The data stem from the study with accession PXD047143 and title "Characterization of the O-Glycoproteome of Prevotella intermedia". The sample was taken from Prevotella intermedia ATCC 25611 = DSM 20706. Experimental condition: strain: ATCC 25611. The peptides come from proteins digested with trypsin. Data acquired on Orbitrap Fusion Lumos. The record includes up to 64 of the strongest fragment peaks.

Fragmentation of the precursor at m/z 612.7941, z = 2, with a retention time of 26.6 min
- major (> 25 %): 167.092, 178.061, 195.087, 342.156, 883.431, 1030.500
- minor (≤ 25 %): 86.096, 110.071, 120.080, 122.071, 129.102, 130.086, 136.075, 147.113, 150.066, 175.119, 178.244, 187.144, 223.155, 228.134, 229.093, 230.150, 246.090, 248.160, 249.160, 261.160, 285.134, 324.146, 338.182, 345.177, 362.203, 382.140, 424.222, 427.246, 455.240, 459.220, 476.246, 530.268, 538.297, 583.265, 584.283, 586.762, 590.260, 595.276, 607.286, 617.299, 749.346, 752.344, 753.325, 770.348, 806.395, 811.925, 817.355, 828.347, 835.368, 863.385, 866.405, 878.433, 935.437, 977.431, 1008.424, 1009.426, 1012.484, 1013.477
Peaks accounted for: y1 +K (147.113), y2 +T (248.160), y3 +N (362.203), y4 +N (476.246), y5 +M (607.286), y6 +Y (770.348), y7 +L (883.431), y8 +F (1030.500), y9 2+ +H (584.283), b2 +GH (195.087), b3 +F (342.156), b4 +L (455.240), b6 +YM (749.346), b7 +N (863.385), b8 +N (977.431), y1-H2O (129.102), y1-NH3 (130.086), y2-H2O (230.150), y3-NH3 (345.177), y4-NH3 (459.220), y5-NH3 (590.260), y6-H2O (752.344), y6-NH3 (753.325), y7-NH3 (866.405), y8-H2O (1012.484), y8-NH3 (1013.477), b3-H2O (324.146), a2 (167.092), a4 (427.246), internal-NN (229.093), internal-MN (246.090), internal-FL (261.160), internal-HF (285.134), internal-FLY (424.222), Imm-L/I (86.096), Imm-H (110.071), Imm-F (120.080), Imm-Y (136.075)
Match: GHFLYMNNTK
ID confidence: firm
Alternative assignments: none found
Elemental formula: C55H81N15O15S
Monoisotopic mass: 1223.5757 Da
Precursor mass error: -1.7 ppm
Intensity explained: 74%
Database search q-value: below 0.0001
Neutral mass: 1223.574 Da